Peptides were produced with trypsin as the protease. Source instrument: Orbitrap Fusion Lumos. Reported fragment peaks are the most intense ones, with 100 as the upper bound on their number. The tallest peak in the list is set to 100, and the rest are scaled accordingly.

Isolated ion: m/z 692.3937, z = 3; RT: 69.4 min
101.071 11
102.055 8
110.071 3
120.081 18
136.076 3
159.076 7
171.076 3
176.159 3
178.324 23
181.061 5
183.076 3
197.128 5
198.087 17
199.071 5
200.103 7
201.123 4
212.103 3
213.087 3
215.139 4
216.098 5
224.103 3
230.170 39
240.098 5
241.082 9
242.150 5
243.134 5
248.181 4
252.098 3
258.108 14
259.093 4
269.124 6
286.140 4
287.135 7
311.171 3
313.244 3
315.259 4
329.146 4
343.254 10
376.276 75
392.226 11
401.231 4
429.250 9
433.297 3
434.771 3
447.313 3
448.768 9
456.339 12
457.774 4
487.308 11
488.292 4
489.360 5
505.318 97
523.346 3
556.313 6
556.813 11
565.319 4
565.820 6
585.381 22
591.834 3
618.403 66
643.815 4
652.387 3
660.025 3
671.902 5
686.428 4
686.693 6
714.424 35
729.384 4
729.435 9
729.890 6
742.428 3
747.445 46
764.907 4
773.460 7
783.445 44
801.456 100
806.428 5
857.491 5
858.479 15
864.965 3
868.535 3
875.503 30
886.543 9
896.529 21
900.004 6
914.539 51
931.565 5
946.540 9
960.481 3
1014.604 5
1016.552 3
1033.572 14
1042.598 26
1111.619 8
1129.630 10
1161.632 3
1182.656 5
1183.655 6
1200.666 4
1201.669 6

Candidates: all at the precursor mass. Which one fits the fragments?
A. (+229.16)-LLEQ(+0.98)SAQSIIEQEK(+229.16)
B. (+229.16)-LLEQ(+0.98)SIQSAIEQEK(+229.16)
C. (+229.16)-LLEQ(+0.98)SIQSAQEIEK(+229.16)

Option C: (+229.16)-LLEQ(+0.98)SIQSAQEIEK(+229.16). Count the b and y ions that match: 9 for A, 15 for B and 17 for C.

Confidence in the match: confident
What each peak is: 801.456 b(5); 505.318 y(2); 376.276 y(1); 618.403 y(3); 914.539 b(6); 747.445 y(4); 783.445 b(5)-H2O; 230.170 tag ion; 714.424 b(4); 875.503 y(5); 1042.598 b(7); 585.381 b(3); 896.529 b(6)-H2O; 198.087 internal QS-H2O; 858.479 y(5)-NH3; 258.108 internal QE; 1033.572 y(7); 456.339 b(2); 487.308 y(2)-H2O; 101.071 imm(Q); 343.254 b(1); 1129.630 b(8); 886.543 a(6); 429.250 y(5)-H2O²⁺; 729.435 y(4)-H2O; 946.540 y(6); 241.082 internal EQ(+0.98)-H2O; 102.055 imm(E); 1111.619 b(8)-H2O; 159.076 internal SA; 287.135 internal QSA; 773.460 a(5); 200.103 internal AQ; 1183.655 b(9)-H2O iso1; 269.124 internal QSA-H2O; 240.098 internal QE-H2O; 857.491 y(5)-H2O; 243.134 internal LE; 1182.656 b(9)-H2O; 1014.604 a(7); 242.150 internal IQ; 216.098 internal QS; 329.146 internal AQE; 215.139 internal LE-CO; 686.428 a(4); 201.123 internal SI; 1200.666 b(9); 315.259 a(1); 488.292 y(2)-NH3; 259.093 internal EQ(+0.98); 1161.632 y(8); 1016.552 y(7)-NH3